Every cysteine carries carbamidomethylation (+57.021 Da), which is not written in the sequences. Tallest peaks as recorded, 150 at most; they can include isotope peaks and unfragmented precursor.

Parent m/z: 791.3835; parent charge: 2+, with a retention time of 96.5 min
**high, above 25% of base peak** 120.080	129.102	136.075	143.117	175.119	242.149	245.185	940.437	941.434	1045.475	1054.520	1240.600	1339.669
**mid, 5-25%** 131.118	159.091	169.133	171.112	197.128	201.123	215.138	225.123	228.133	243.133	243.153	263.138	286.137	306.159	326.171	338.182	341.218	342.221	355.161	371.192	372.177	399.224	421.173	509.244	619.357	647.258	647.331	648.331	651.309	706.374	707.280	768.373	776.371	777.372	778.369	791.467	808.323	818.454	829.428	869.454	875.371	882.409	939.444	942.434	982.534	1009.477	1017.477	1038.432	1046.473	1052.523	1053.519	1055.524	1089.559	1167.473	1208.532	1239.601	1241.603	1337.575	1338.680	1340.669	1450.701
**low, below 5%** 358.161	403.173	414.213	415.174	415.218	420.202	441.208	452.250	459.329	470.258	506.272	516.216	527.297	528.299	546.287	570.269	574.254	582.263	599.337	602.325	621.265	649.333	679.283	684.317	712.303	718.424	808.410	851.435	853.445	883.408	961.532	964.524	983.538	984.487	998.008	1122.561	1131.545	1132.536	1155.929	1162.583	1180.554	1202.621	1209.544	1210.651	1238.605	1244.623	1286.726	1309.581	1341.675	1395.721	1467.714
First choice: AVDLMTHNYYELL [99%]
Mods: none
Calculated monoisotopic mass: 1580.7545 Da
Precursor mass error: -1.3 ppm
Measured neutral mass: 1580.752 Da
Specificity: one end was not made by the enzyme
Peaks accounted for:
- 136.08: immonium Y
- 143.12: a2
- 1045.48: b9
- 245.19: y2
- 1337.58: b11
- 882.41: b8
- 171.11: b2
- 286.14: b3
- 1208.53: b10
- 1017.48: a9
- 1046.47: b9 M+1
- 768.37: b7
- 399.22: b4
- 1209.54: b10 M+1
- 883.41: b8 M+1
- 415.17: HNY internal
- 1309.58: a11
- 516.22: THNY internal

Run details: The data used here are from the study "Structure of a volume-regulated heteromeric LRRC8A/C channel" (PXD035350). The study's record names Homo sapiens and Mus musculus. Digestion was done with trypsin. For these measurements the instrument was Orbitrap Exploris 480.